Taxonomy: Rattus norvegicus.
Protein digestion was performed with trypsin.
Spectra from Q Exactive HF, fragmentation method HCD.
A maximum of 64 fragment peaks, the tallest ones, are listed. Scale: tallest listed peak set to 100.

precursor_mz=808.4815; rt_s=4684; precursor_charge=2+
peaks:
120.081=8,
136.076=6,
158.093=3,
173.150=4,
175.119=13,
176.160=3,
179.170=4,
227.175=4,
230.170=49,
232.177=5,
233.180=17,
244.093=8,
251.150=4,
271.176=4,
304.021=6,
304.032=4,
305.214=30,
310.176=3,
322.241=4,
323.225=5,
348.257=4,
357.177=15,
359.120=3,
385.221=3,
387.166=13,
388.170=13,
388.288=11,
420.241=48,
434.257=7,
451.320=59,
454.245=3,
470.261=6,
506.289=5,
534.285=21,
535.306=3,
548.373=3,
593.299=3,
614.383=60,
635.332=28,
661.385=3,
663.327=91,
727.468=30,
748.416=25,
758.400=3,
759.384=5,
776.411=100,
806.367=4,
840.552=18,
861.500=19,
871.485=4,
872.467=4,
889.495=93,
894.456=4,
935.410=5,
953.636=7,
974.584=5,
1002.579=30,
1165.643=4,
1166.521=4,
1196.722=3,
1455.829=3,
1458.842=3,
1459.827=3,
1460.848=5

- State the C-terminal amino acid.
  Lysine (K).

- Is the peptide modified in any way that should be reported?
  Yes, modified as follows: a TMTpro tag on the N-terminus and a TMTpro tag on K8.

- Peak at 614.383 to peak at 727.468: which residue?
  Observed difference: 113.085. Matching residue: leucine or isoleucine (L/I). Residue mass: 113.084.

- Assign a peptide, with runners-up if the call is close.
  (tmtpro)-DNELLIYK(tmtpro)
Assignment confidence: 99%

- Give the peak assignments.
  136.08	immonium Y
227.18	internal LL
244.09	internal NE
305.21	cleaved tag
357.18	internal NEL
420.24	b1
451.32	y1
470.26	internal NELL
506.29	a2
534.29	b2
614.38	y2
635.33	a3
663.33	b3
727.47	y3
748.42	a4
758.40	b4-H2O
759.38	b4-NH3
776.41	b4
840.55	y4
861.50	a5
871.49	b5-H2O
872.47	b5-NH3
889.50	b5
953.64	y5
974.58	a6
1002.58	b6
1165.64	b7
1196.72	y7

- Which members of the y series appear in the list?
  y1, y2, y3, y4, y5 and y7.

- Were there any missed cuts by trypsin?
  No missed cleavages.

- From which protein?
  Serum amyloid P-component (Apcs, P23680), residues 78 to 85 (shared; other genes: 1).

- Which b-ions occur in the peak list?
  b1, b2, b3, b4, b5, b6 and b7.